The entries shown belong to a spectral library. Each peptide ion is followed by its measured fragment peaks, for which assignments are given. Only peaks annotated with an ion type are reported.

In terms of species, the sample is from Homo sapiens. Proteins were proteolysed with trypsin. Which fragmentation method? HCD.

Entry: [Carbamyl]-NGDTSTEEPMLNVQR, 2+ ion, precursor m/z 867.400
158.057 | 42 (b1) / 175.119 | 214 (y1) / 217.082 | 28 (int DT) / 228.134 | 38 (int LN) / 274.103 | 34 (int GDT) /
286.148 | 27 (y2-17) / 303.177 | 62 (y2) / 313.078 | 61 (b3-17) / 330.106 | 51 (b3) / 402.247 | 64 (y3) /
413.141 | 132 (b4-18) / 414.126 | 51 (b4-17) / 431.154 | 323 (b4) / 485.248 | 183 (y8-17^2) / 500.177 | 42 (b5-18) /
516.290 | 214 (y4) / 629.379 | 120 (y5) / 857.467 | 999 (y7) / 986.516 | 298 (y8) / 1115.550 | 250 (y9) /
1216.595 | 186 (y10) / 1303.626 | 152 (y11)
Probability correct: 90%